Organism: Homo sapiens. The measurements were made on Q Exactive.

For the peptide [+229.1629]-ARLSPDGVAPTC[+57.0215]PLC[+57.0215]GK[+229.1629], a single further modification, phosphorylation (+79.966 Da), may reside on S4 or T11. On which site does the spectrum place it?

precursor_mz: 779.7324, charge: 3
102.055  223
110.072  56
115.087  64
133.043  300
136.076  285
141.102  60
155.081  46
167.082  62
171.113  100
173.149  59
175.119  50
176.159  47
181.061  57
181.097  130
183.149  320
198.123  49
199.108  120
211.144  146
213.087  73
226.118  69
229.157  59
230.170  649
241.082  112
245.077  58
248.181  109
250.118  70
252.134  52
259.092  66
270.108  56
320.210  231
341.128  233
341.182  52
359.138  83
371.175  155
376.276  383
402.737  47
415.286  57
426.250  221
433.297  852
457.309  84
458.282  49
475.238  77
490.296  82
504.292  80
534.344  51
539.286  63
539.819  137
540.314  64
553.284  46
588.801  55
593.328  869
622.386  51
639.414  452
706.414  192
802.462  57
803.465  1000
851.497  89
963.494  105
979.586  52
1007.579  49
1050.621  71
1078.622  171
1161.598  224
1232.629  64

The peptide is [+229.1629]-ARLS[+79.9663]PDGVAPTC[+57.0215]PLC[+57.0215]GK[+229.1629]; the site is S4. b6 2+ at 475.238, y8 at 1161.598 and y9 at 1232.629 can be matched with the modification on S4, but not with it on T11.

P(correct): 0.99
Marked peaks: imm. C(cam) (133.043), int(VA) (171.113), int(PT-H2O) (181.097), int(PL-CO) (183.149), int(PT) (199.108), int(PL) (211.144), int(PD) (213.087), b2 2+ (229.157), cleaved tag (230.170), int(PDG) (270.108), b4-H3PO4 2+ (320.210), int(PTC[+57.0215]-H2O) (341.128), int(PTC[+57.0215]) (359.138), int(C[+57.0215]PL) (371.175), y1 (376.276), y2-H2O (415.286), b6-H3PO4 2+ (426.250), y2 (433.297), b2 (457.309), b6 2+ (475.238), b8-H3PO4 2+ (504.292), b9-H3PO4 2+ (539.819), b9-H3PO4 2+ isotope (540.314), b8 2+ (553.284), b9 2+ (588.801), y3 (593.328), b4-H3PO4 (639.414), y4 (706.414), y5 (803.465), b6-H3PO4 (851.497), y6 (963.494), b8-H3PO4 (1007.579), b9-H3PO4 (1078.622), y8 (1161.598), y9 (1232.629)